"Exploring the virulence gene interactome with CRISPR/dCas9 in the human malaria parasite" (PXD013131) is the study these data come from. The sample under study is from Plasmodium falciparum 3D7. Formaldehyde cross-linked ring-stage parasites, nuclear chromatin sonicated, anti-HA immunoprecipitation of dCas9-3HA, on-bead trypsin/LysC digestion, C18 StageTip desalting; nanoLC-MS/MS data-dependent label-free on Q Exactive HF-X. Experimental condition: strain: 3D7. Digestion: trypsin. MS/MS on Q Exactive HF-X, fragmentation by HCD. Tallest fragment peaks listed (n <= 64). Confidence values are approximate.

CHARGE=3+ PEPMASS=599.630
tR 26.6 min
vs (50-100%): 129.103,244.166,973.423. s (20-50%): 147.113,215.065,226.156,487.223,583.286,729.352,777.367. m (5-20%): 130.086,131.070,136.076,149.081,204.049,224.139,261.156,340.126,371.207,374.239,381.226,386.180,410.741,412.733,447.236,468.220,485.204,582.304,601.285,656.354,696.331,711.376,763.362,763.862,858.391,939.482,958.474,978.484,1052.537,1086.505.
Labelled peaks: 129.103: y1-18, 130.086: y1-17, 147.113: y1, 226.156: y2-18, 244.166: y2, 340.126: int SDH, 381.226: y3, 386.180: b3, 412.733: y7^2+, 468.220: int KSDH, 487.223: b4, 582.304: b5-18, 583.286: y5, 711.376: y6, 729.352: b6, 763.862: y13^2+, 777.367: b13^2+, 858.391: b7, 939.482: y8, 973.423: b8, 1086.505: b9
Best candidate: RNDTLEEDLKSDHPK - very strong, 99%
Modified residues: none
Theoretical neutral mass: 1795.8701 Da
Explained intensity: 72%
Cleavages seen: 11 of 14
Source protein: Uncharacterized protein (PF3D7_1445700, Q8IL16)
Residues: 263-277
Species: Plasmodium falciparum
Precursor neutral mass: 1795.868 Da